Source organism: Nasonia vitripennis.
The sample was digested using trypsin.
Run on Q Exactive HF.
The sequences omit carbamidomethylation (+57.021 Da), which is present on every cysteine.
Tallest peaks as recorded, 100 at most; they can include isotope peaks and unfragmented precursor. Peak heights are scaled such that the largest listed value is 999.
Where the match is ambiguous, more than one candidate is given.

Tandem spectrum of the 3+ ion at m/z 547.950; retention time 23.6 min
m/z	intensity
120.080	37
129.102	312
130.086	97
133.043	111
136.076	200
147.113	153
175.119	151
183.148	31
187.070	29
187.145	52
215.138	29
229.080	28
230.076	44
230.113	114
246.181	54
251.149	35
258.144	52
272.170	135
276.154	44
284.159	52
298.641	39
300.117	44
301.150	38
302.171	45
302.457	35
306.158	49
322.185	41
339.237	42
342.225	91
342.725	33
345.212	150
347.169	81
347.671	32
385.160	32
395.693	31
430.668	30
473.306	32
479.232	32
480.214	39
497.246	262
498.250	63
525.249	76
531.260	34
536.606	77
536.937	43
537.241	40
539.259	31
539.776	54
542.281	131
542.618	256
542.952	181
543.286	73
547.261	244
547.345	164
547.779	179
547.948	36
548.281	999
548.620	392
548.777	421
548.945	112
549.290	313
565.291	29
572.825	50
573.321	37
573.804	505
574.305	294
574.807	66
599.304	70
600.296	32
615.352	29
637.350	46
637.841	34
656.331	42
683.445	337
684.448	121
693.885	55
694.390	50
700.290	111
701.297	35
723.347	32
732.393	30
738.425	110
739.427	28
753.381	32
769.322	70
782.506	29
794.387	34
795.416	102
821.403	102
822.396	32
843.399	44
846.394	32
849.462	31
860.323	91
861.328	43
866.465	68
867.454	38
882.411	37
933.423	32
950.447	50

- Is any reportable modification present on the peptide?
  Yes, the peptide bears oxidation on M3.

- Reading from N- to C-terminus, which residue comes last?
  The residue is lysine (K).

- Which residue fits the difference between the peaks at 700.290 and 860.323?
  Taking the difference yields 160.033, in agreement with cysteine (C) with carbamidomethylation, residue mass 160.031.

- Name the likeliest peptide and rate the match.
  #1 KSM[Oxidation]SSYCVPLKPTK | 99%

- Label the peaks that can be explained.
  129.102: y1-H2O
130.086: y1-NH3
133.043: C(cam) immonium
136.076: Y immonium
147.113: y1
339.237: PLK internal
342.225: y6^2
342.725: y6^2 isotope
345.212: y3
430.668: b7^2
473.306: y4
537.241: b5
542.281: precursor-NH3^3
542.618: precursor-NH3^3 isotope
542.952: precursor-NH3^3 2nd isotope
543.286: precursor-NH3^3 3rd isotope
547.948: precursor^3
683.445: y6
684.448: y6 isotope
700.290: b6
701.297: b6 isotope
782.506: y7
860.323: b7
861.328: b7 isotope

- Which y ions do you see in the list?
  y1, y3, y4, y6 and y7.

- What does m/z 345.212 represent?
  For m/z 345.212, the assignment is y3: the last 3 residues (PTK), charge 1+.